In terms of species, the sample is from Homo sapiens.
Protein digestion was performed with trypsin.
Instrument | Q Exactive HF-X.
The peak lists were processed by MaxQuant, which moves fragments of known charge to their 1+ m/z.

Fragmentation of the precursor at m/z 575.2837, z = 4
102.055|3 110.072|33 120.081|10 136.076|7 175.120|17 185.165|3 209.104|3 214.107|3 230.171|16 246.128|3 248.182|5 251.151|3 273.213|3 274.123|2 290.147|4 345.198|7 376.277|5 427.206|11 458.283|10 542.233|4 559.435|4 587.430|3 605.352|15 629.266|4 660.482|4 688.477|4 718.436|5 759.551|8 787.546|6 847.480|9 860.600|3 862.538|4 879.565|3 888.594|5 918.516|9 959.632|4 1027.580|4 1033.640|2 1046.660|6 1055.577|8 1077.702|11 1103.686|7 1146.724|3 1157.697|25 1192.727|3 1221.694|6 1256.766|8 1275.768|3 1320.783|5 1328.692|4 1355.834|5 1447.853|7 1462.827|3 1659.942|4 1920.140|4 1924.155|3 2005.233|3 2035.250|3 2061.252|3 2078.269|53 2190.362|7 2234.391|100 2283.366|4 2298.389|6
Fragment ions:
- imm. E, 102.055
- imm. H, 110.072
- imm. F, 120.081
- y1, 175.120
- y3++, 214.107
- intact tag, 230.171
- y2, 290.147
- b1, 345.198
- y3, 427.206
- b2, 458.283
- y4, 542.233
- b3, 605.352
- y5, 629.266
- b4, 718.436
- b5, 847.480
- b6, 918.516
- a7, 1027.580
- b7, 1055.577
- b9, 1328.692
Best candidate: (tmt)-DIFIEAHLC(cam)LNNSDHDR - confident
Theoretical neutral mass: 2297.1062 Da | Precursor mass error: -0.2 ppm | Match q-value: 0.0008 | Protein match: Large ribosomal subunit protein mL45 (MRPL45, Q9BRJ2) | Location: 143-159 | Observed mass: 2297.106 Da